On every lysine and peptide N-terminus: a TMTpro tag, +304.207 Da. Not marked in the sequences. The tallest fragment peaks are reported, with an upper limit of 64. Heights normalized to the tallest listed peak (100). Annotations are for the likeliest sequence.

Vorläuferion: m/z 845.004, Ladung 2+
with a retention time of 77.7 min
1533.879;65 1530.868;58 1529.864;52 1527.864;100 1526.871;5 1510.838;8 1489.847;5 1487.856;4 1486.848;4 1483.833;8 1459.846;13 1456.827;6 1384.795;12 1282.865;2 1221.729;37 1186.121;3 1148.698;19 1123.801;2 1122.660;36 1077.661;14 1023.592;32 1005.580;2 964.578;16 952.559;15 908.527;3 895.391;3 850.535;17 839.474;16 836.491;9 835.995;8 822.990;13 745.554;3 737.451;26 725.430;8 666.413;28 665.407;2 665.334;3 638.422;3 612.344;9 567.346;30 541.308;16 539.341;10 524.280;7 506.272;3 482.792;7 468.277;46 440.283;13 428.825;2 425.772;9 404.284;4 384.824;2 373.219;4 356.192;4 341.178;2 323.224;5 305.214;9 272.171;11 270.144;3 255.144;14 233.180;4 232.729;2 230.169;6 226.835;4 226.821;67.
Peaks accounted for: 272.17 = y2; 373.22 = y3; 541.31 = y5; 612.34 = y6; 725.43 = y7; 839.47 = y8; 952.56 = y9; 1023.59 = y10; 1122.66 = y11; 1221.73 = y12; 468.28 = b1; 567.35 = b2; 666.41 = b3; 737.45 = b4; 850.54 = b5; 964.58 = b6; 1077.66 = b7; 1148.70 = b8; 255.14 = y2-NH3; 356.19 = y3-NH3; 524.28 = y5-NH3; 1005.58 = y10-H2O; 440.28 = a1; 638.42 = a3; 836.00 = p-H2O^2+; 836.49 = p-NH3^2+; 270.14 = int. PAT; 305.21 = whole tag
Candidate: YVVALNLAPATPR
ID confidence: 99%
Modified residues: only the fixed ones
Molecular formula: C72[13C]7H130N18[15N]2O20
Calculated monoisotopic mass: 1687.9946 Da
Matched intensity: 47%
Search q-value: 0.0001
Measured neutral mass: 1687.993 Da
Order not fixed by the main ion series: P9-A10, P12-R13

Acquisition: Digestion protease: trypsin. The data come from Orbitrap Fusion Lumos.